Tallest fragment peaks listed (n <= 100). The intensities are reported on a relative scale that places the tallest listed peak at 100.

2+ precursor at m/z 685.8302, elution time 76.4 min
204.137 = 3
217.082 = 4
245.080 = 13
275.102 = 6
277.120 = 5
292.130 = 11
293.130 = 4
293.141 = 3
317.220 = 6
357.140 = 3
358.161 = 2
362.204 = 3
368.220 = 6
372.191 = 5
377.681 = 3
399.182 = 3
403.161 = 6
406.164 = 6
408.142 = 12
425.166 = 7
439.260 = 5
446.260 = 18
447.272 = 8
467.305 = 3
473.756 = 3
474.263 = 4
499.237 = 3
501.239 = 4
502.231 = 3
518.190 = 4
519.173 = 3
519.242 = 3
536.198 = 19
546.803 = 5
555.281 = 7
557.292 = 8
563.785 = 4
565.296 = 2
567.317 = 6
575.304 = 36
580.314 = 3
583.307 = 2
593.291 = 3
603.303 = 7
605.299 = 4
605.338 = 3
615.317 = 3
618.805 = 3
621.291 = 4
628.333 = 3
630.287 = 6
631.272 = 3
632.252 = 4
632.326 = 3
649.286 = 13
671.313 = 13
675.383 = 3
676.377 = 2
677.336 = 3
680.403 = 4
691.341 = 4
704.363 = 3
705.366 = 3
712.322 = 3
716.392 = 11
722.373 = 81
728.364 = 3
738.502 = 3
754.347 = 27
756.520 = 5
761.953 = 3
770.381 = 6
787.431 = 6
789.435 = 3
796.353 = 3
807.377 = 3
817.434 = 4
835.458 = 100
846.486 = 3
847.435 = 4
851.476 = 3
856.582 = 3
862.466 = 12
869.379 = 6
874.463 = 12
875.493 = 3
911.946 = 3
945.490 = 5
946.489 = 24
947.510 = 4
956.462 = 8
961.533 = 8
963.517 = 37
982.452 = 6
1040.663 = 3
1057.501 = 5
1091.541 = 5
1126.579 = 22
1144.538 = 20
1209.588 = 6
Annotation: 204.137 [y2], 317.220 [y3], 446.260 [y4], 575.304 [y5], 722.373 [y6], 835.458 [y7], 963.517 [y8], 1126.579 [y9], 245.080 [b2], 408.142 [b3], 536.198 [b4], 649.286 [b5], 796.353 [b6], 557.292 [y5-18], 704.363 [y6-18], 946.489 [y8-17], 555.281 [y9-17^2], 518.190 [b4-18], 519.173 [b4-17], 631.272 [b5-18], 632.252 [b5-17], 217.082 [a2], 621.291 [a5], 277.120 [internal FE], 292.130 [internal YQ], 406.164 [internal FEE], 519.242 [internal LFEE]
Leading candidate: DEYQLFEELGK, 99%
PTMs: none
Formula: C62H91N13O22
Precursor error: +4.1 ppm
Intensity explained: 55%
Bonds covered: 8 of 10
Protein: Calcium/calmodulin-dependent protein kinase type II subunit delta (CAMK2D, Q13557)
Neutral mass: 1369.646 Da
Cleavage: one end was not made by the enzyme

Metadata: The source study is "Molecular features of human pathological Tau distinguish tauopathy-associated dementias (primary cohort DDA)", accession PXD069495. The sample material stems from Homo sapiens. Recorded for this sample: material: cerebral cortex; clinical group: chronic traumatic encephalopathy; extract: sarkosyl-insoluble fraction. Enzymatic digestion was performed using trypsin. Instrument = timsTOF Pro.